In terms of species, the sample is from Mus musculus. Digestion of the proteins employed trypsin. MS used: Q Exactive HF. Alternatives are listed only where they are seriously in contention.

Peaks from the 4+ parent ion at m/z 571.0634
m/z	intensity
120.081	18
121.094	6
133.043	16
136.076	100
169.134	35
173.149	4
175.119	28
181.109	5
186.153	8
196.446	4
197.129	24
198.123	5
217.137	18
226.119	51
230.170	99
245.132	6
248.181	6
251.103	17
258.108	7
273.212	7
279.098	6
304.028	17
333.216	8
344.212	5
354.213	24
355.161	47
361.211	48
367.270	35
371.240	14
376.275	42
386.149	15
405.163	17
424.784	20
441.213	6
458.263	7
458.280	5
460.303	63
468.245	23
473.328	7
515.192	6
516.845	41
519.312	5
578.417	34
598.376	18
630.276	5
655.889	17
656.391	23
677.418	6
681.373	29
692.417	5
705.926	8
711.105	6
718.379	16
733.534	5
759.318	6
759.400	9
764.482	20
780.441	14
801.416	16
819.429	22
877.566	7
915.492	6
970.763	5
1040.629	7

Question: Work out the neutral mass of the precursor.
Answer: Applying (m/z − 1.00728) × 4 yields 2280.224 Da.

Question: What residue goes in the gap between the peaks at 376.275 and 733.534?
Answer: The gap comes to 357.259. The residue that fits is lysine (K) with a TMT 6/10/11-plex tag, residue mass 357.258.

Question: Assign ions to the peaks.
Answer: 136.076 imm(Y), 230.170 intact tag, 460.303 y4^2+, 355.161 internal-PQE, 376.275 y1, 516.845 y5^2+, 367.270 y2^2+, 468.245 internal-PQEI, 656.391 y7^2+ isotope, 424.784 y3^2+, 217.137 a2, 598.376 y6^2+, 405.163 b3, 655.889 y7^2+, 133.043 imm(C(cam)), 386.149 internal-C(+57.02)PQ, 245.132 b2, 759.318 b6, 515.192 internal-C(+57.02)PQE, 733.534 y2, 630.276 b5

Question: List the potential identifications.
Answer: LMC(+57.02)PQEIVDYIADK(+229.16)K(+229.16) (firm, 99%)

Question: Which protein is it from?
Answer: Acyl carrier protein, mitochondrial (Ndufab1, Q9CR21), residues 138 to 152.